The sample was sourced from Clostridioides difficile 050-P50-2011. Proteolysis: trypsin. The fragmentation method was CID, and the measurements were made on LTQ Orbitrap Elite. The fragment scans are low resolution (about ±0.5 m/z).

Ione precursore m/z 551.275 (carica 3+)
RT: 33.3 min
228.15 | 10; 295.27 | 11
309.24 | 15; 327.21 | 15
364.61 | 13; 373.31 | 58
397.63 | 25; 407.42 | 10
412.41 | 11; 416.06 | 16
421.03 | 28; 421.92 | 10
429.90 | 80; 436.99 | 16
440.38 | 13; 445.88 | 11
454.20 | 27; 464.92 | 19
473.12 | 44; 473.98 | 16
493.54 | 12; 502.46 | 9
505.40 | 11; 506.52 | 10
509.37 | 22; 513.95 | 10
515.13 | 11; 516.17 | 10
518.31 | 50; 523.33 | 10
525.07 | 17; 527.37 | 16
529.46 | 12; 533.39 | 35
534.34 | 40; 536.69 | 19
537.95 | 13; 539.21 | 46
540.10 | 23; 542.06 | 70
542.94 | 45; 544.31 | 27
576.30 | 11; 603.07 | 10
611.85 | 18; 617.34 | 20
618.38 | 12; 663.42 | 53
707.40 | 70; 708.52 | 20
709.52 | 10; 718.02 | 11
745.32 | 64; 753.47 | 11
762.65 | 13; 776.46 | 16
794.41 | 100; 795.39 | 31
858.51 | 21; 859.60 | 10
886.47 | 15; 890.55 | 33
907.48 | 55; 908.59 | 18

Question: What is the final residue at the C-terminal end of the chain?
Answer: Lysine, written K.

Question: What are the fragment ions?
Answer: y5 (544.31) | y6 +Y (707.40) | y7 +S (794.41) | y7++ (397.63) | y8 +I (907.48) | y8++ (454.20) | y13++ (762.65) | b5 (617.34) | b5++ (309.24) | b6 +Q (745.32) | b6++ (373.31) | b7 +I (858.51) | b7++ (429.90) | b8++ +S (473.12) | b10++ +YN (611.85) | b12++ +PD (718.02) | b4 or y9++ (518.31) | b13++ or y13-H2O++ (753.47) | y6 M+1 (708.52) | y7 M+1 (795.39) | b7 M+1 (859.60) | y8 M+1 (908.59)

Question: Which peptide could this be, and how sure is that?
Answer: KNQM[Oxidation]VQISYNPDAK
Est. probability: 99%
Alternative assignments: n/a

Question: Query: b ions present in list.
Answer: b5, b6, b7, b8, b10 and b12.

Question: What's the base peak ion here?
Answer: At m/z 794.41 the ion is y7, which denotes the last 7 residues (SYNPDAK), charge 1+.

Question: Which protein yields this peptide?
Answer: Uncharacterized protein (BN1095_340104, A0A031WFX4), residues 130 to 143.